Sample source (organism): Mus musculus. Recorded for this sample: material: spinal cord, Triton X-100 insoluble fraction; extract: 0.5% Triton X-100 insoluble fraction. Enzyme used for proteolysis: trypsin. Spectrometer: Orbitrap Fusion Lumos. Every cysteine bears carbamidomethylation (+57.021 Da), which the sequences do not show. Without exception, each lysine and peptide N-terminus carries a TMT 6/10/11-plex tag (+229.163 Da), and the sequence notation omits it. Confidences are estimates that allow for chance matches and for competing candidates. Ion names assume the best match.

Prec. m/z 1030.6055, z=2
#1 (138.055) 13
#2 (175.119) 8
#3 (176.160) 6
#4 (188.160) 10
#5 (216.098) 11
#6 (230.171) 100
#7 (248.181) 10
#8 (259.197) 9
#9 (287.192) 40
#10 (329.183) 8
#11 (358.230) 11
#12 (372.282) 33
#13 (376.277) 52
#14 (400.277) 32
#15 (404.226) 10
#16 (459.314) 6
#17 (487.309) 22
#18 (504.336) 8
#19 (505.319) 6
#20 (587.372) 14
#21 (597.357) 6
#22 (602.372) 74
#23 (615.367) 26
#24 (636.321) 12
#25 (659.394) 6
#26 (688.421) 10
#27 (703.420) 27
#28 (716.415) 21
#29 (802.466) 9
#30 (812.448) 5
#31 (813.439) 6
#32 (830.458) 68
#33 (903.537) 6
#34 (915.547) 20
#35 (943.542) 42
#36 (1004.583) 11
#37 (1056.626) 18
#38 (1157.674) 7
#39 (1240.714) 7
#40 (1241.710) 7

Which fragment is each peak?
| m/z | ion |
|---|---|
| 376.277 | y1 |
| 505.319 | y2 |
| 602.372 | y3 |
| 703.420 | y4 |
| 903.537 | y6 |
| 1004.583 | y7 |
| 287.192 | b1 |
| 400.277 | b2 |
| 487.309 | b3 |
| 615.367 | b4 |
| 716.415 | b5 |
| 830.458 | b6 |
| 943.542 | b7 |
| 1056.626 | b8 |
| 1157.674 | b9 |
| 597.357 | b4-H2O |
| 812.448 | b6-H2O |
| 813.439 | b6-NH3 |
| 1240.714 | b10-H2O |
| 259.197 | a1 |
| 372.282 | a2 |
| 459.314 | a3 |
| 587.372 | a4 |
| 688.421 | a5 |
| 802.466 | a6 |
| 915.547 | a7 |
| 216.098 | internal-SQ |
| 329.183 | internal-ISQ |
| 230.171 | tag ion |
| 1241.710 | b10-H2O+i |

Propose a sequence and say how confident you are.
* GISQTNLITTVTPEK (confidence 0.99)

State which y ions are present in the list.
y1, y2, y3, y4, y6 and y7.

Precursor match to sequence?
The error is +1.6 ppm relative to the theoretical m/z of 1030.6038.

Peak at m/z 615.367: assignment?
Ion: b4. m/z: 615.367. Corresponds to the first 4 residues (GISQ), charge 1+.

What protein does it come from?
Band 4.1-like protein 3 (Epb41l3, Q9WV92), residues 484 to 498 (shared; other genes: 1).